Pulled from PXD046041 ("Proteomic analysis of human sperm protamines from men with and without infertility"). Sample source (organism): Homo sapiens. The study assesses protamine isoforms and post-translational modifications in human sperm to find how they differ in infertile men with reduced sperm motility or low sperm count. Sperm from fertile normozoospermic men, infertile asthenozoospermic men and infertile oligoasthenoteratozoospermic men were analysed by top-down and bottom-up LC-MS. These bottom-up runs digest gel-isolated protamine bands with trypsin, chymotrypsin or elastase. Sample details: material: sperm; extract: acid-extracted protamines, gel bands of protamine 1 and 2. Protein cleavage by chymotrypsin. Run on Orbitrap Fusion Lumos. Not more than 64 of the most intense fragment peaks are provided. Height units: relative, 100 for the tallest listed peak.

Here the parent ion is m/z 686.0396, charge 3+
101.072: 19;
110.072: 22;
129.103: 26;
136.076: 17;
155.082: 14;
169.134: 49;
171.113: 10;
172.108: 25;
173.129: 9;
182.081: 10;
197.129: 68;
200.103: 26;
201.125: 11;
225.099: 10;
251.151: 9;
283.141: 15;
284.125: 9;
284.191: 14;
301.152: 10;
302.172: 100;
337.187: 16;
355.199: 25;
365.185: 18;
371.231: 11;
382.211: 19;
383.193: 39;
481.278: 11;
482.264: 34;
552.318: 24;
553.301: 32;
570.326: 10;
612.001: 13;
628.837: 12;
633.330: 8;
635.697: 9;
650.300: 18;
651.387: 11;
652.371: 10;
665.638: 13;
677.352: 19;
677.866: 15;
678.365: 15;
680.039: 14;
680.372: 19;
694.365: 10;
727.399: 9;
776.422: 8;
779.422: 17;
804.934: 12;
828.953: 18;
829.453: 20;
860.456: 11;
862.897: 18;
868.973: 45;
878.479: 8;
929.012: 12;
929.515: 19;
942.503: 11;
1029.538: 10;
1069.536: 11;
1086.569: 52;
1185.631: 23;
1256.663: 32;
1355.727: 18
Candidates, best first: {"QATVVAVGSGSKGKGGEIQPVS": "highly likely, 90%"}
Chemical formula: C87H150N26O31
Error: +0.5 ppm
Bonds covered: 7 of 21
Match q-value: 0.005
Species: Homo sapiens
Observed mass: 2055.097 Da
Termini: one end was not made by the enzyme
Residues the ladder does not order: Q1-A2, G8-Q19, P20-S22
Peak assignments: {"a1": 101.07, "internal-PV-CO": 169.13, "internal-VA": 171.11, "a2": 172.11, "internal-TV-CO": 173.13, "internal-PV": 197.13, "b2": 200.10, "internal-TV": 201.13, "b3-H2O": 283.14, "b3-NH3": 284.13, "b3": 301.15, "y3": 302.17, "internal-ATVV": 371.23, "b4-H2O": 382.21, "b4-NH3": 383.19, "b5-H2O": 481.28, "b5-NH3": 482.26, "b6-H2O": 552.32, "b6-NH3": 553.30, "b6": 570.33, "b7-H2O": 651.39, "b7-NH3": 652.37, "prec-H2O(3+)": 680.04, "prec-NH3(3+)": 680.37, "y15(2+)": 694.37, "y17(2+)": 779.42, "y18(2+)": 828.95, "y18(2+) isotope": 829.45, "b19-H2O(2+)": 868.97, "y20(2+)": 929.01, "y20(2+) isotope": 929.52}